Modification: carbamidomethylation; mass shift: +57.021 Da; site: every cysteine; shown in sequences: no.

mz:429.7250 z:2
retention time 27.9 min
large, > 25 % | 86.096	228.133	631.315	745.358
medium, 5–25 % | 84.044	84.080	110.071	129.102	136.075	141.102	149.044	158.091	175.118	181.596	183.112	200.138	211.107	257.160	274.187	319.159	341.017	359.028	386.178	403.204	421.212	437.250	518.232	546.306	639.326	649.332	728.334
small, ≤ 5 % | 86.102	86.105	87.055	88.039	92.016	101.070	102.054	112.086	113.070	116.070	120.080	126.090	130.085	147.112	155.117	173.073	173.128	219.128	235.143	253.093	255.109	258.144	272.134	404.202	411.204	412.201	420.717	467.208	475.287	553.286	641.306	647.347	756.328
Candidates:
#1 INLDNNR (almost certain)
Modified residues: none
Backbone bonds with an ion: 5 of 6
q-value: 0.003
Protein match: Prolargin (PRELP, P51888)
Organism: Homo sapiens
Measured neutral mass: 857.435 Da
Termini: one end was not made by the enzyme
Order not fixed by the main ion series: none
Peak annotations: 86.10 -> imm. L/I, 631.32 -> y5, 745.36 -> y6, 228.13 -> b2, 403.20 -> y3, 175.12 -> y1, 518.23 -> y4, 421.21 -> p-NH3²⁺, 728.33 -> y6-NH3, 200.14 -> a2, 211.11 -> b2-NH3, 386.18 -> y3-NH3, 158.09 -> y1-NH3, 272.13 -> y2-NH3, 420.72 -> p-H2O²⁺, 88.04 -> imm. D, 87.06 -> imm. N, 112.09 -> imm. R-NH3

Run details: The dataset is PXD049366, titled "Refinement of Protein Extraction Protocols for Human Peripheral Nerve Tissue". The sample derives from Homo sapiens. Experimental condition: material: sural nerve tissue, fresh frozen; extract: RIPA buffer then 8 M urea, Bullet Blender; dose: 4700 µg tissue. Proteins were cut into peptides with trypsin. Tandem mass spectra were obtained on Orbitrap Eclipse by means of HCD fragmentation.